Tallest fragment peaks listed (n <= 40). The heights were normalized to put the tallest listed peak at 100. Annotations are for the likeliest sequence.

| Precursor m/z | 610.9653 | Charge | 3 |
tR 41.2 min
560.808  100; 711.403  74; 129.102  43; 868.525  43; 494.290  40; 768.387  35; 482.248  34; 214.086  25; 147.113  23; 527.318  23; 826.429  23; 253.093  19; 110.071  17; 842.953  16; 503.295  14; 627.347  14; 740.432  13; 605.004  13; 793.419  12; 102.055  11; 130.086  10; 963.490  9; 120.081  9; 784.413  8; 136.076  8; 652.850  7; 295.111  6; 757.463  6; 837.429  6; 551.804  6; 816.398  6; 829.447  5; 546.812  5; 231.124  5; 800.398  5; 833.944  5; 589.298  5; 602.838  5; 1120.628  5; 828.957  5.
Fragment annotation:
129.102	y1-H2O
130.086	y1-NH3
136.076	Imm-Y
147.113	y1
800.398	y7
816.398	y15 2+
Hits:
* AQALRDSSMAGYMSSKK [0.60]
* something else [0.40]
Probable co-eluting peptide: LREVELKHDPSPPSVK (3+, m/z 611.01): y5 527.318, b5 627.347, y7 711.403, b6 740.432, y8 826.429, b7 868.525, y9 963.490

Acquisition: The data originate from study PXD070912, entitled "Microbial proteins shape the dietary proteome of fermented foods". Experimental condition: material: tempeh; extract: SDS lysate, S-Trap tryptic peptides. The digest was prepared with trypsin. Which instrument and fragmentation? Orbitrap Exploris 480 and HCD.